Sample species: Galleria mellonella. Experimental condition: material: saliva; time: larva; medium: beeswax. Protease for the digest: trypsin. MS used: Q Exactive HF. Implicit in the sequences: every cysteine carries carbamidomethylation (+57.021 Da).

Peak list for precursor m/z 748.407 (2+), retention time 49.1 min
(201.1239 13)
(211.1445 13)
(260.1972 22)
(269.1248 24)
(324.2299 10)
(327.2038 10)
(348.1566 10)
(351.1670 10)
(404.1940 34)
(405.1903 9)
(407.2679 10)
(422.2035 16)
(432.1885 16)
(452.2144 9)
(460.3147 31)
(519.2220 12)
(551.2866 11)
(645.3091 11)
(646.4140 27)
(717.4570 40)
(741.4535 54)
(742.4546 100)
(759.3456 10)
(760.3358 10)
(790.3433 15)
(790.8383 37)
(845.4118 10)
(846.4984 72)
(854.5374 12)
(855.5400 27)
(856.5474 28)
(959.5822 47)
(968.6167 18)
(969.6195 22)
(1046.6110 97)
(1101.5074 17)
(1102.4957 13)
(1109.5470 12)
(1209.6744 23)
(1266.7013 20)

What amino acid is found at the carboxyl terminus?
Residue: lysine (K).

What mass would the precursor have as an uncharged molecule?
It is 1494.799 Da, since (m/z − 1.00728) × 2 gives that value.

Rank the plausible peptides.
AGTGYSIEASVSILK
Chance of being right: 99%
Other candidates: none

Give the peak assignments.
y_2+ +LK at 260.1972; y_4+ +SI at 460.3147; y_6+ +SV at 646.4140; y_7+ +A at 717.4570; y_8+ +E at 846.4984; y_9+ +I at 959.5822; y_10+ +S at 1046.6110; y_11+ +Y at 1209.6744; y_12+ +G at 1266.7013; b_4-H2O+ at 269.1248; b_5-H2O+ at 432.1885; b_6-H2O+ at 519.2220; internal-SI at 201.1239

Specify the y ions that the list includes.
y2, y4, y6, y7, y8, y9, y10, y11 and y12.

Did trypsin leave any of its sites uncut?
There are none.

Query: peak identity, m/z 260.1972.
At m/z 260.1972 the ion is y_2+, which denotes the last 2 residues (LK), charge 1+.

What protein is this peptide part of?
Apolipophorin isoform X1 (LOC113521068, A0A6J1X726), residues 358 to 372.